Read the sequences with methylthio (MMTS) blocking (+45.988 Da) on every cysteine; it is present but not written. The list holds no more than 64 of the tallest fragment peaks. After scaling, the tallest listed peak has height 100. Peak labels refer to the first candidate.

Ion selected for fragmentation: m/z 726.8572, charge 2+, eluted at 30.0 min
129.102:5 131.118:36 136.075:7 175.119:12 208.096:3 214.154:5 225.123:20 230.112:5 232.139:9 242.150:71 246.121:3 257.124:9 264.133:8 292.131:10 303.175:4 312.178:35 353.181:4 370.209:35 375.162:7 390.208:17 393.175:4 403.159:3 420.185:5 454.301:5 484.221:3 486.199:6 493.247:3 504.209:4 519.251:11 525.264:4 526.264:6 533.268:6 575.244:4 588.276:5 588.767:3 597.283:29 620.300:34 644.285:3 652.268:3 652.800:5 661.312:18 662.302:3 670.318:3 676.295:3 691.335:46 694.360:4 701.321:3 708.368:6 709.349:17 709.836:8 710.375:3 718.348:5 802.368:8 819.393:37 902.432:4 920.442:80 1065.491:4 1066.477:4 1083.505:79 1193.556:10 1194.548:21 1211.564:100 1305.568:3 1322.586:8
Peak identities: immonium Y at 136.08; y1 at 175.12; a2 at 214.15; b2-NH3 at 225.12; TQ internal at 230.11; y2 at 232.14; b2 at 242.15; QQ internal at 257.12; QY-CO internal at 264.13; QY internal at 292.13; y3 at 303.18; b3-NH3 at 353.18; b3 at 370.21; y4 at 390.21; QYT internal at 393.18; QQY internal at 420.19; y5 at 519.25; b4 at 533.27; y11-H2O++ at 597.28; y6 at 620.30; y12-H2O++ at 661.31; y12++ at 670.32; y7 at 691.34; prec-NH3++ at 718.35; y8-NH3 at 802.37; y8 at 819.39; y9-H2O at 902.43; y9 at 920.44; y10-H2O at 1065.49; y10-NH3 at 1066.48; y10 at 1083.51; y11-H2O at 1193.56; y11-NH3 at 1194.55; y11 at 1211.56; y12-NH3 at 1322.59
Call: LQQYTQATESAGR [very high, 99%]
Calculated monoisotopic mass: 1451.7005 Da; Mass error: -0.4 ppm; Explained intensity: 79%; Source protein: Lymphocyte-specific protein 1 (Lsp1, A0A8I5ZYW3); Location: 350-362; Organism: Rattus norvegicus; Precursor neutral mass: 1451.700 Da; Order not fixed by the main ion series: none

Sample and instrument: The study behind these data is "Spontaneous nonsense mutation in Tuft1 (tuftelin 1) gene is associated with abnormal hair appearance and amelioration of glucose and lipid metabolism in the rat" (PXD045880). The biological material was derived from Rattus norvegicus. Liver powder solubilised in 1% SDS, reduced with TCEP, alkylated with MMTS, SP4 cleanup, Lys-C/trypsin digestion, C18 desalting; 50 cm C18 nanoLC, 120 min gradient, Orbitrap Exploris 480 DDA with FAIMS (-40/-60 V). Experimental condition: strain: BXH6 recombinant inbred; material: liver; genotype: wild type. The proteins were cleaved with trypsin. Acquisition: HCD on Orbitrap Exploris 480.